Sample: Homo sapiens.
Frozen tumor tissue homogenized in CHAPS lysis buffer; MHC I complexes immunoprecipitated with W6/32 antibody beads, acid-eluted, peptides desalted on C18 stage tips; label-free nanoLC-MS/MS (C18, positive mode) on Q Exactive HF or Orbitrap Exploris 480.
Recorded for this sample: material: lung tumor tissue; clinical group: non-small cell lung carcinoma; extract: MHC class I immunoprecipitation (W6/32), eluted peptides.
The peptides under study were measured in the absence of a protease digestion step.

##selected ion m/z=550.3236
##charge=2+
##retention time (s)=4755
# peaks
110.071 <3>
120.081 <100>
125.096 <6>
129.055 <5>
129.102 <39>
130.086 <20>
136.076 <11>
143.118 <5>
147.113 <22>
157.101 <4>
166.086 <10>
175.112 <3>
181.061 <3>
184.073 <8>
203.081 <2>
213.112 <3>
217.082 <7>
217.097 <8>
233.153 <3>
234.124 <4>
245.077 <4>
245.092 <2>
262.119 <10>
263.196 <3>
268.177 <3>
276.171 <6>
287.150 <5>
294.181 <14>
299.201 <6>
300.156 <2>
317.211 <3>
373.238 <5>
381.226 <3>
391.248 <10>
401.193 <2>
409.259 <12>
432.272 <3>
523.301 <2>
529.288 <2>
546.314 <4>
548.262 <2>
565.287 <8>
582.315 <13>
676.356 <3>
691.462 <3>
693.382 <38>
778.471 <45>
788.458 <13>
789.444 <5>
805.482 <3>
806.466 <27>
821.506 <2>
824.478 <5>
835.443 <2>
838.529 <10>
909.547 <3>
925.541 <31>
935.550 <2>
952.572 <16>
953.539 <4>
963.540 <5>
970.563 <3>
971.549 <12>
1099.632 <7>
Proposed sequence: FNFRKIFK
Confidence: 0.99
Runners-up: none in contention
Modified residues: none; Monoisotopic mass: 1098.6338 Da; Matched intensity: 69%; Backbone bonds with an ion: 7 of 7; Organism: Homo sapiens; Observed mass: 1098.633 Da
Peaks accounted for: 120.081 (immonium F) | 129.102 (y1-H2O) | 130.086 (y1-NH3) | 147.113 (y1) | 234.124 (a2) | 245.092 (b2-NH3) | 262.119 (b2) | 276.171 (y2-H2O) | 294.181 (y2) | 432.272 (int FRK) | 546.314 (int NFRK) | 548.262 (b4-NH3) | 565.287 (b4) | 676.356 (b5-NH3) | 691.462 (y5) | 693.382 (b5) | 778.471 (a6) | 788.458 (b6-H2O) | 789.444 (b6-NH3) | 806.466 (b6) | 821.506 (y6-NH3) | 838.529 (y6) | 925.541 (a7) | 935.550 (y7-NH3) | 952.572 (y7) | 953.539 (b7)